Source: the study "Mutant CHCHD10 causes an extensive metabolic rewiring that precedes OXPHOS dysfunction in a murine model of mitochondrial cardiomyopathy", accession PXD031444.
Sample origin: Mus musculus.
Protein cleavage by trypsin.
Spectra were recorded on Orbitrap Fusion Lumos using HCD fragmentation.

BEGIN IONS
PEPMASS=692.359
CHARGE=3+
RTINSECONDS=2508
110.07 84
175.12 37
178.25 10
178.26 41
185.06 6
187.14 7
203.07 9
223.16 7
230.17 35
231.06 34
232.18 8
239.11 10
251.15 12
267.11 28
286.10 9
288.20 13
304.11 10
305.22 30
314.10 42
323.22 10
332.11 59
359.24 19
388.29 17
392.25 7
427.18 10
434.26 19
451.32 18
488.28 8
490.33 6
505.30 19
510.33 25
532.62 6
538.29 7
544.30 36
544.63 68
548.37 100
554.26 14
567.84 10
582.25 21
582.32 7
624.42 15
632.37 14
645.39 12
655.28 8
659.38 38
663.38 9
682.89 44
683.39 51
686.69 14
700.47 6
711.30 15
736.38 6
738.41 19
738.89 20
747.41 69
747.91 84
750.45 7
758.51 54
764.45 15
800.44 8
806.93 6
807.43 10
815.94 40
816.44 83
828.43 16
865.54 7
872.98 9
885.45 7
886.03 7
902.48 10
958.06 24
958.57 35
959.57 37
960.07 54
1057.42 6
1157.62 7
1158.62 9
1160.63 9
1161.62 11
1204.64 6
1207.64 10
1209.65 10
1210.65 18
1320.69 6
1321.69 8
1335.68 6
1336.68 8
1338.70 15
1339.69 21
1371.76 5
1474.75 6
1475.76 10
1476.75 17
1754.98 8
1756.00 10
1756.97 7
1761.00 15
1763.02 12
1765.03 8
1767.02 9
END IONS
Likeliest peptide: DDTLHETEDVK[TMTpro]EAIR
How sure: 0.99
Other possibilities: nothing close
Modifications: a TMTpro tag on K11
Molecular formula: C81[13C]7H144N22[15N]2O33
Matched intensity: 40%
Bonds covered: 12 of 14
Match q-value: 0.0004
Taxon: Mus musculus
Order taken from the database: V10-K11
Peak assignments: 175.12 = y1+, 288.20 = y2+, 359.24 = y3+, 488.28 = y4+, 510.33 = y6++, 567.84 = y7++, 632.37 = y8++, 682.89 = y9++, 747.41 = y10++, 815.94 = y11++, 231.06 = b2+, 332.11 = b3+, 582.25 = b5+, 711.30 = b6+, 738.41 = y10-H2O++, 738.89 = y10-NH3++, 806.93 = y11-H2O++, 807.43 = y11-NH3++, 314.10 = b3-H2O+, 427.18 = b4-H2O+, 203.07 = a2+, 304.11 = a3+, 554.26 = a5+, 686.69 = prec-NH3+++, 110.07 = imm H, 305.22 = tag ion, 683.39 = y9++ iso1, 747.91 = y10++ iso1